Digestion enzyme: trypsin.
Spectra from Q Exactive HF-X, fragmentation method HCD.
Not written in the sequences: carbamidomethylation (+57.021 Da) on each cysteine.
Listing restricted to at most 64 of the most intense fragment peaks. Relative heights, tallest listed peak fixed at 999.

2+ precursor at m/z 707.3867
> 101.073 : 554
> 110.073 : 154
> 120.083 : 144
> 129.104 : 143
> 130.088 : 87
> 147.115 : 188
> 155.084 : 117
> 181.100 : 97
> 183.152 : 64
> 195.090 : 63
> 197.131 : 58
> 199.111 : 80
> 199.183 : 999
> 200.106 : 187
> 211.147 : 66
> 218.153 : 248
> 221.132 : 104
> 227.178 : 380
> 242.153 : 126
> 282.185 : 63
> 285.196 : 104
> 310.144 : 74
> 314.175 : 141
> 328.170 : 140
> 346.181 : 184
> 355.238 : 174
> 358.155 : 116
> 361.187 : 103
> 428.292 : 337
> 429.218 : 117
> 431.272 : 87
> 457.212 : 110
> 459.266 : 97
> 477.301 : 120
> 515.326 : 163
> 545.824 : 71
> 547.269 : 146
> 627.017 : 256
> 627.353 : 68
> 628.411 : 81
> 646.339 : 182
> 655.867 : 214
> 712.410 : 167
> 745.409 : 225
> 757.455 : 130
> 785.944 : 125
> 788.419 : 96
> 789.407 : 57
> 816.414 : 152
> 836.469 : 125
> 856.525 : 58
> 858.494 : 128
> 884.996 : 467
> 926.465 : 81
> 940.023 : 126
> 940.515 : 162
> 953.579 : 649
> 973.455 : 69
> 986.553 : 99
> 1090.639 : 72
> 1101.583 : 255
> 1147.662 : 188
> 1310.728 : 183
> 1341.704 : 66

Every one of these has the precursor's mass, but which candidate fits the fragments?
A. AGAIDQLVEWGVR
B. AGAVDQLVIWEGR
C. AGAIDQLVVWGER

Candidate C: AGAIDQLVVWGER.

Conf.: very strong
Peak identities: a2 101.073; b3 200.106; y3 361.187; y4 547.269; y5 646.339; y6 745.409; y7 858.494; y8 986.553; y9 1101.583